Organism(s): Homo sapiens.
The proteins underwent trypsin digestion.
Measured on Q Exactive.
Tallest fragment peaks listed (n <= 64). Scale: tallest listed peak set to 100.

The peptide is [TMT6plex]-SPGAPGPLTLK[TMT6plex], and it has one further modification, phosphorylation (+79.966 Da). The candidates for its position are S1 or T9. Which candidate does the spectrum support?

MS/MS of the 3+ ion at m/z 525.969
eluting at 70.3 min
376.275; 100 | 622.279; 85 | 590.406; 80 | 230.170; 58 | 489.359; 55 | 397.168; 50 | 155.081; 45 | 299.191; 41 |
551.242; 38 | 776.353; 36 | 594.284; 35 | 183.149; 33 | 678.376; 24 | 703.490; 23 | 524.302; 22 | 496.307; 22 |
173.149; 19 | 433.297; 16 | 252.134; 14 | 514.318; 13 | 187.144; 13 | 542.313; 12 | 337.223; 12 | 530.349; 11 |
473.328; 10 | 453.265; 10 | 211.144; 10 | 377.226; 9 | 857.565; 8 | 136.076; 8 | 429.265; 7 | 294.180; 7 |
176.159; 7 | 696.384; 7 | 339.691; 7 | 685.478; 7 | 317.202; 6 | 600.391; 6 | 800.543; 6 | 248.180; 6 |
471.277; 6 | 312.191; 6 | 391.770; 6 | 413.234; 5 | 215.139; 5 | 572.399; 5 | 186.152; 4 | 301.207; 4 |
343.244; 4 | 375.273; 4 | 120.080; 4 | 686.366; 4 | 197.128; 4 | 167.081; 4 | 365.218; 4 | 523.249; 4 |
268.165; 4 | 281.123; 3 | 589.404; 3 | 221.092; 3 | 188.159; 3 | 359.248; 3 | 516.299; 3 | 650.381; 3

Ion evidence (b1 at 397.168, y3 at 590.406 and b4 at 622.279) fits S1, not T9. Site assignment: S1 ([TMT6plex]-S[Phospho]PGAPGPLTLK[TMT6plex]).

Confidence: almost certain, 99%
Peak assignments: 376.275: y1 | 622.279: b4 | 590.406: y3 | 230.170: intact tag | 489.359: y2 | 397.168: b1 | 155.081: int. PG | 551.242: b3 | 776.353: b6 | 594.284: a4 | 183.149: int. PL-CO | 678.376: b6-H3PO4 | 703.490: y4 | 524.302: b4-H3PO4 | 252.134: int. PGP | 187.144: int. LT-CO | 453.265: b3-H3PO4 | 211.144: int. PL | 857.565: y6 | 294.180: int. PLT-H2O | 685.478: y4-H2O | 800.543: y5 | 312.191: int. PLT | 391.770: y5-H2O 2+ | 215.139: int. LT | 572.399: y3-H2O | 343.244: y4-H2O 2+ | 197.128: int. LT-H2O | 365.218: int. PGPL | 523.249: a3 | 268.165: int. GPL | 359.248: y1-NH3